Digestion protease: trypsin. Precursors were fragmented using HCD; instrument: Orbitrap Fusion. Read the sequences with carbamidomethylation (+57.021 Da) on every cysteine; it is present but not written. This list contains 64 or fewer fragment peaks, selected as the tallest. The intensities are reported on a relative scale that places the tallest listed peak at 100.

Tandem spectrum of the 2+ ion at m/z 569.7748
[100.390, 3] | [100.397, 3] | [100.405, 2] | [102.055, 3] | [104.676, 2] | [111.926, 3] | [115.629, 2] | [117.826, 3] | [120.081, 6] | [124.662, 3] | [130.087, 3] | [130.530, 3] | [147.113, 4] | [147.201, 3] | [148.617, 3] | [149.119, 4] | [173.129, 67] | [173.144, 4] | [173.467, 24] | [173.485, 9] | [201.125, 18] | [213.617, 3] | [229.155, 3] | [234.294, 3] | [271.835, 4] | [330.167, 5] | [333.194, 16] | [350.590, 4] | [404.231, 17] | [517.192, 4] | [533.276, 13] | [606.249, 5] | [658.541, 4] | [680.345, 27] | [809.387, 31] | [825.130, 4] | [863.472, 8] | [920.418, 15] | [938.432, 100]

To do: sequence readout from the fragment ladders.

Taking the precursor at m/z 569.7748 with its charge of 2+, we get a neutral mass of 1137.535 Da.

y ladder (C-terminus first), start = water + proton (19.018):
y1 147.113: +128.095 = K
y2 333.194: +186.081 = W
y3 404.231: +71.037 = A
y4 533.276: +129.045 = E
y5 680.345: +147.069 = F
y6 809.387: +129.042 = E
y7 938.432: +129.045 = E
Gap between the last y ion and the whole peptide (MH+): 200.11 = possibly L/I + S, or T + V

b ladder, read from the N-terminal end, beginning with a proton (1.007):
b2 201.125: +200.118 = possibly L/I + S, or T + V
b3 330.167: +129.042 = E

That gives [gap 200.118]EEFEAWK; these steps do not settle the rest.

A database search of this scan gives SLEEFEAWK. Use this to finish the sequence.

SL weighs 200.116, for the gap of 200.118.
Peptide mass: 1137.534 Da (calculated).

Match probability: 0.99
Peak assignments: imm. E (102.055), imm. F (120.081), y1-NH3 (130.087), y1 (147.113), a2 (173.129), b2 (201.125), b3 (330.167), y2 (333.194), y3 (404.231), y4 (533.276), y5 (680.345), y6 (809.387), y7-H2O (920.418), y7 (938.432)